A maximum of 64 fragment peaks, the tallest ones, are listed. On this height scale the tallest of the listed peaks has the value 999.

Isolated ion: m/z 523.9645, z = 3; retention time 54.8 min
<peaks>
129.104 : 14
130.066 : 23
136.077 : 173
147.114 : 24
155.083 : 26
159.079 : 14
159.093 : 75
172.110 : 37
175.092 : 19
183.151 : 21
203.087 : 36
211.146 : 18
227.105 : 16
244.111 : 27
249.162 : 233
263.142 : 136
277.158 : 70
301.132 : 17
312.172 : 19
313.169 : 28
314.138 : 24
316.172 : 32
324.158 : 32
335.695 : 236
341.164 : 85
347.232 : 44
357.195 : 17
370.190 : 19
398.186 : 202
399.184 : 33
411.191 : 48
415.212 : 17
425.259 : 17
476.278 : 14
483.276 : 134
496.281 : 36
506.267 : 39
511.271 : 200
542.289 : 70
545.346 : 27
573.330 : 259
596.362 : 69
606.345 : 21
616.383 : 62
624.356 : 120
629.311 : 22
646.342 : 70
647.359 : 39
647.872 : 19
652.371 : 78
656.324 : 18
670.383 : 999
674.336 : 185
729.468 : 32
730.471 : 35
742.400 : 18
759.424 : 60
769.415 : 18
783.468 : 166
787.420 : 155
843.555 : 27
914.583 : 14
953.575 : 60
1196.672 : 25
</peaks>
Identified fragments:
y1: 147.114
y3: 347.232
y4: 476.278
y5: 573.330
y6: 670.383
y6^2+: 335.695
y7: 783.468
y9: 953.575
y11: 1196.672
b2: 277.158
b6: 674.336
b7: 787.420
y1-H2O: 129.104
y6-H2O: 652.371
b6-H2O: 656.324
b7-H2O: 769.415
a2: 249.162
a6: 646.342
a7: 759.424
int PG: 155.083
int LP-CO: 183.151
int LP: 211.146
int PE: 227.105
int GW: 244.111
int GWG: 301.132
int PES: 314.138
int PPE: 324.158
int PGW: 341.164
int WGI: 357.195
int PGWG: 398.186
int PPES: 411.191
int PGWGI: 511.271
int PGWGIL: 624.356
immonium Y: 136.077
immonium W: 159.093
Proposed sequence: IYPGWGILPPESIK (high)
Mods: none; Error: +7.3 ppm; Intensity explained: 78%; Bonds covered: 10 of 13; Taxon: Homo sapiens; Measured neutral mass: 1568.872 Da

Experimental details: Organism of origin: Homo sapiens. The protein sample was treated with trypsin for digestion. Spectra were acquired by HCD fragmentation.